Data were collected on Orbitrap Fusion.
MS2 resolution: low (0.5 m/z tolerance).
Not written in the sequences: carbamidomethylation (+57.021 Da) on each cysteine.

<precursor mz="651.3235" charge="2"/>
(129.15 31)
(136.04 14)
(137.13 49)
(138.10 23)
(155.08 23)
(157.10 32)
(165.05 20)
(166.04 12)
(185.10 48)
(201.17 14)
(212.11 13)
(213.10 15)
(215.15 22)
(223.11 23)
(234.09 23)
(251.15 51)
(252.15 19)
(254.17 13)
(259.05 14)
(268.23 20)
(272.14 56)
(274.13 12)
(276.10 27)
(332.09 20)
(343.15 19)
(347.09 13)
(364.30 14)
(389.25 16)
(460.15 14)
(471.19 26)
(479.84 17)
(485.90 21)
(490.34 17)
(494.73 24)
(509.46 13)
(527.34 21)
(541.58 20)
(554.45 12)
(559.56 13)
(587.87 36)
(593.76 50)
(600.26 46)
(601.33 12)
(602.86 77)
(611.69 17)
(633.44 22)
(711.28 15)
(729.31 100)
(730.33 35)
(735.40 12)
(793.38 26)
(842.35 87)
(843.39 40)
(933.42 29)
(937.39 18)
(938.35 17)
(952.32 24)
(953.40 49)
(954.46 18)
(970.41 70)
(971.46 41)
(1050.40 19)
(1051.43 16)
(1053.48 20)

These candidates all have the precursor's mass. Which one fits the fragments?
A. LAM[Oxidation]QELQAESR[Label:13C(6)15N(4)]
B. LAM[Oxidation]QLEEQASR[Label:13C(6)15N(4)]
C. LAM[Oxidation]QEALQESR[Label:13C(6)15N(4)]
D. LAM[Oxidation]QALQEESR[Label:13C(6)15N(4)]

B, that is, LAM[Oxidation]QLEEQASR[Label:13C(6)15N(4)]. Matched b and y ions per candidate: 9 for A, 12 for B, 8 for C and 8 for D.

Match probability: 0.99
Fragment matches: 157.10 a2+; 185.10 y1+ or b2+; 254.17 y2-H2O+; 272.14 y2+; 332.09 b3+; 343.15 y3+; 460.15 b4+; 471.19 y4+; 485.90 y8++; 600.26 y5+; 601.33 y5+ isotope; 711.28 y6-H2O+; 729.31 y6+; 730.33 y6+ isotope; 842.35 y7+; 843.39 y7+ isotope; 970.41 y8+; 971.46 y8+ isotope